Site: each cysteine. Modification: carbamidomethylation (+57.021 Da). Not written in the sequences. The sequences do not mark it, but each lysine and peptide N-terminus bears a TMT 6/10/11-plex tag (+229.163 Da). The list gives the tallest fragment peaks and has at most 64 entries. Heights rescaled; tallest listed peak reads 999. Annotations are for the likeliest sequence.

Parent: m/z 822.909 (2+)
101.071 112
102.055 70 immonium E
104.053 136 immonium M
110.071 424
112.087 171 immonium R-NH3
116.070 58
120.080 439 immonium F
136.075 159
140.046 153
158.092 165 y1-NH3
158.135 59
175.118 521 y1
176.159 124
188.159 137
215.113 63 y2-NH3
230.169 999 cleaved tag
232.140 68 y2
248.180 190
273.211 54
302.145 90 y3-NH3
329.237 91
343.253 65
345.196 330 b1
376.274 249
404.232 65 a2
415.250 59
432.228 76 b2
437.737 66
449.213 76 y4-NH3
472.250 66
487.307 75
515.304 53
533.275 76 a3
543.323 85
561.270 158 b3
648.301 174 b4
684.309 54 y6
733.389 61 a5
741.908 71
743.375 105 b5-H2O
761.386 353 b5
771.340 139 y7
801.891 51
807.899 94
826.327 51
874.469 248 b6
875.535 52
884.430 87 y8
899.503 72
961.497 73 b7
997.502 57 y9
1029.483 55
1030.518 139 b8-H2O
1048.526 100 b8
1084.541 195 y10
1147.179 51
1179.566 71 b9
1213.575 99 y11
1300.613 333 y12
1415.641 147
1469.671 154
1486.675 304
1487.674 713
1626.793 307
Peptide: DSESLLSSMFSGR (very high)
Mods: only the fixed ones
Matched intensity: 57%
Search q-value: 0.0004
Species: Nematostella vectensis
Measured neutral mass: 1643.803 Da

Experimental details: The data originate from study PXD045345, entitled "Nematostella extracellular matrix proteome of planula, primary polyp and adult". Sample from Nematostella vectensis. Experimental condition: material: decellularized mesoglea (extracellular matrix). The proteins underwent trypsin digestion. Data were collected on Q Exactive.